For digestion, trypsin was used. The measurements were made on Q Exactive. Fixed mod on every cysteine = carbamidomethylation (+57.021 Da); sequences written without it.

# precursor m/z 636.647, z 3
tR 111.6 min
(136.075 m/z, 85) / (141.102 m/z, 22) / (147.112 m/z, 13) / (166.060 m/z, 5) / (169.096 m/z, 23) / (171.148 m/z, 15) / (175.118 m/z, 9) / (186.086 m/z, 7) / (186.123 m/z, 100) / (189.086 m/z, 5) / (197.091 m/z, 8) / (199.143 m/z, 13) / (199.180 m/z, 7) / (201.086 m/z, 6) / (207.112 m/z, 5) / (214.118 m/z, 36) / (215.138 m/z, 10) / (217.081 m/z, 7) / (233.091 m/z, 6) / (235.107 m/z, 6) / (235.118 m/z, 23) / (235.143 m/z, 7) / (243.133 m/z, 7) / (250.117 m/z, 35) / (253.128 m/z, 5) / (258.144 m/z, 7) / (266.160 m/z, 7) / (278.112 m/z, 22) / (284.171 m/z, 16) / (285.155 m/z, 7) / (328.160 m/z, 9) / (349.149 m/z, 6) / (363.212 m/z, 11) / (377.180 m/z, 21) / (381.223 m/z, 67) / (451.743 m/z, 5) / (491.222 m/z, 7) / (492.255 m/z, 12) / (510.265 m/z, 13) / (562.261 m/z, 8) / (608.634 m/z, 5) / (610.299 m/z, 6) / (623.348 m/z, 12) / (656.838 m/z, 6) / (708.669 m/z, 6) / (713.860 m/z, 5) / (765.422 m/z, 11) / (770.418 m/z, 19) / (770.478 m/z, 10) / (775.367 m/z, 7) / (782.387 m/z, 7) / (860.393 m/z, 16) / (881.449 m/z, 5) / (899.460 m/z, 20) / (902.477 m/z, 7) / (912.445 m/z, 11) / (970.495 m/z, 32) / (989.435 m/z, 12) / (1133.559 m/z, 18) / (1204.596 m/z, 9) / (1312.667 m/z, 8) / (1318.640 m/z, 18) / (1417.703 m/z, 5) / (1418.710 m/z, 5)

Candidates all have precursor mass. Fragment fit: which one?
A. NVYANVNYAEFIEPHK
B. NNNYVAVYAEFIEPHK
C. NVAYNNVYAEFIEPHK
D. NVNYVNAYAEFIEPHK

D fits best. Matched b and y fragment ions: 13 for A, 10 for B, 13 for C and 16 for D.

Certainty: 0.99
What each peak is: 186.12 [a2], 136.08 [imm. Y], 381.22 [y3], 214.12 [b2], 250.12 [internal NY-CO], 970.50 [y8], 235.12 [internal PH], 278.11 [internal NY], 377.18 [internal VNY], 899.46 [y7], 770.42 [y6], 1318.64 [y11], 1133.56 [y9], 284.17 [y2], 510.27 [y4], 147.11 [y1], 623.35 [y5], 492.26 [y4-H2O], 363.21 [y3-H2O], 215.14 [internal IE-CO], 1204.60 [y10], 328.16 [b3], 197.09 [b2-NH3], 266.16 [y2-H2O], 775.37 [b7], 285.16 [internal VNA], 186.09 [internal NA], 491.22 [b4], 243.13 [internal IE], 235.11 [internal AY], 349.15 [internal NAY], 201.09 [internal AE], 207.11 [internal AY-CO], 1418.71 [y12 iso1], 1417.70 [y12], 881.45 [y7-H2O]